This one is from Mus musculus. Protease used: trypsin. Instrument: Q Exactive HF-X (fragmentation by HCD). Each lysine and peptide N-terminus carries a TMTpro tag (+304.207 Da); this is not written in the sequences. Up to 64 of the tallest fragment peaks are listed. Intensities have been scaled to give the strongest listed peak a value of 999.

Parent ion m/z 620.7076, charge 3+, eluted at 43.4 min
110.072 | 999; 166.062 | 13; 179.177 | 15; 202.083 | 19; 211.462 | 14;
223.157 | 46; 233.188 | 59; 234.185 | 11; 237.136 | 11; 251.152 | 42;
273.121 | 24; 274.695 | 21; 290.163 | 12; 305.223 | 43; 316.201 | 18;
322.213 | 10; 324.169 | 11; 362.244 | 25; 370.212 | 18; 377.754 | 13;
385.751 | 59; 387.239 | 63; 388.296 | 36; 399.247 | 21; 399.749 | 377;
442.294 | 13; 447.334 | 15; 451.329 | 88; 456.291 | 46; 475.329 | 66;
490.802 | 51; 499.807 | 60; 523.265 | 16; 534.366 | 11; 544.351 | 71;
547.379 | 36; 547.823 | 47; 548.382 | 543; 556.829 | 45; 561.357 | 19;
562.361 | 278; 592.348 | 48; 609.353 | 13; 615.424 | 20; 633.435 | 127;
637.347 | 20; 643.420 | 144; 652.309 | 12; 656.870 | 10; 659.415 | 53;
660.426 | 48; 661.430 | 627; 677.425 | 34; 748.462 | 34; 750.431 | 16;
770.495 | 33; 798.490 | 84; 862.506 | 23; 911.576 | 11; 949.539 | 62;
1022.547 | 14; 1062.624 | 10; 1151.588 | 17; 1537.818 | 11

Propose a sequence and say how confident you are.
GISVHISNAEPK
Reliability: 99%
Competing matches: none close

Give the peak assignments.
110.072 (imm. H), 202.083 (internal SN), 223.157 (internal HI-CO), 237.136 (internal VH), 251.152 (internal HI), 273.121 (internal SNA), 274.695 (y2²⁺), 324.169 (internal SVH), 362.244 (b1), 399.749 (b5²⁺), 447.334 (a2), 451.329 (y1), 456.291 (b6²⁺), 475.329 (b2), 490.802 (b7-H2O²⁺), 499.807 (b7²⁺), 534.366 (a3), 544.351 (b3-H2O), 547.823 (b8-H2O²⁺), 548.382 (y2), 556.829 (b8²⁺), 562.361 (b3), 592.348 (b9²⁺), 633.435 (a4), 643.420 (b4-H2O), 656.870 (b10²⁺), 659.415 (y3-H2O), 661.430 (b4), 677.425 (y3), 748.462 (y4), 770.495 (a5), 798.490 (b5), 862.506 (y5), 911.576 (b6), 949.539 (y6), 1062.624 (y7)